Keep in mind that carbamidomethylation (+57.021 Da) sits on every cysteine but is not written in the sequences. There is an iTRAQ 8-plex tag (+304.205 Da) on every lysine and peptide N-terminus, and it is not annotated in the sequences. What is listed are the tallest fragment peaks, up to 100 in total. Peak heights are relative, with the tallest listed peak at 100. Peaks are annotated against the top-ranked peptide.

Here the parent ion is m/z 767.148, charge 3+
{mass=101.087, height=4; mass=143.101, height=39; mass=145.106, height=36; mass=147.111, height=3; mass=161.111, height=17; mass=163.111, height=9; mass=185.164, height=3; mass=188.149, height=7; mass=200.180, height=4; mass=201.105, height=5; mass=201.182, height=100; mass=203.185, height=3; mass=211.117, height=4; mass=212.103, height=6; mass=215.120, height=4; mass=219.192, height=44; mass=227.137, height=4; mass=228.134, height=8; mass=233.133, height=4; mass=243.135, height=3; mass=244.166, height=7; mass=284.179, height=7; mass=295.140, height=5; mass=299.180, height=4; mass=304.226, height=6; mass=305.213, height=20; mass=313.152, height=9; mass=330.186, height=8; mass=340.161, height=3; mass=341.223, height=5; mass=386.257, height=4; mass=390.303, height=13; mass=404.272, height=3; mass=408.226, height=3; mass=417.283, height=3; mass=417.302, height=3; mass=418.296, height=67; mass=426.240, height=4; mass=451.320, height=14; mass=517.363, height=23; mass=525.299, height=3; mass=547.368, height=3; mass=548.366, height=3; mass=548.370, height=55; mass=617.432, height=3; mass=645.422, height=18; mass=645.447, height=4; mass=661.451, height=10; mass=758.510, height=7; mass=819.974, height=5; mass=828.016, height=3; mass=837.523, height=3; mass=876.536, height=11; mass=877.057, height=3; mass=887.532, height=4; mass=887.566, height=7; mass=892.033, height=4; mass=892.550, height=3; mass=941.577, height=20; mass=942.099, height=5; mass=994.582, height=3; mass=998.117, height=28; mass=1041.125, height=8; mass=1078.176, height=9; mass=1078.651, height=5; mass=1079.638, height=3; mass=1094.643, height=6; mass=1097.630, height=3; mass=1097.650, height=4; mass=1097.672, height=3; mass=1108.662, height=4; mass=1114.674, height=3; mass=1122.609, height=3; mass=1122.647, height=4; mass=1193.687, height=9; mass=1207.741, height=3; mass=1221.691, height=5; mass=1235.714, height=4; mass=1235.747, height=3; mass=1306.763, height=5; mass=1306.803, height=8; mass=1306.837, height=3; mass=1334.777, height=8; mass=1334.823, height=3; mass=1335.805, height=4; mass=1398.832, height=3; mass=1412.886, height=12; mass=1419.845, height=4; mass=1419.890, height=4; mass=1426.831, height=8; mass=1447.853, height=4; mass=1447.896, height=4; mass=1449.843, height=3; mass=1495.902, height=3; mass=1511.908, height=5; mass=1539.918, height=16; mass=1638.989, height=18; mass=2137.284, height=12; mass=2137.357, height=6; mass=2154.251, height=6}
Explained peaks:
| m/z | ion |
|---|---|
| 418.296 | b1 |
| 548.370 | y2 |
| 517.363 | b2 |
| 941.577 | y14^2+ |
| 305.213 | cleaved tag |
| 645.422 | b3 |
| 1638.989 | b12 |
| 1539.918 | b11 |
| 451.320 | y1 |
| 390.303 | a1 |
| 1412.886 | y10 |
| 876.536 | b13^2+ |
| 661.451 | y3 |
| 313.152 | int PNT |
| 1426.831 | b10 |
| 887.566 | b5 |
| 758.510 | b4 |
| 295.140 | int PNT-H2O |
| 1511.908 | a11 |
| 892.033 | y13^2+ |
| 525.299 | int PNTLV |
| 1114.674 | b7 |
| 617.432 | a3 |
| 1398.832 | a10 |
| 1097.672 | b7-NH3 |
| 828.016 | y12^2+ |
Interpretation: IVQIEARPNTLVLPK (0.99)
Theoretical neutral mass: 2298.4249 Da
Explained intensity: 38%
Backbone bonds with an ion: 11 of 14
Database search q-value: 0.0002
Measured neutral mass: 2298.422 Da

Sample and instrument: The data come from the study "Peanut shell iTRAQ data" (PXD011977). The sample comes from Arachis hypogaea. Sample conditions: run type: fraction series; material: shell; extract: high-pH reversed-phase peptide fraction; itraq channels: mixed treatment conditions. The proteins underwent trypsin digestion. Instrument used: TripleTOF 5600.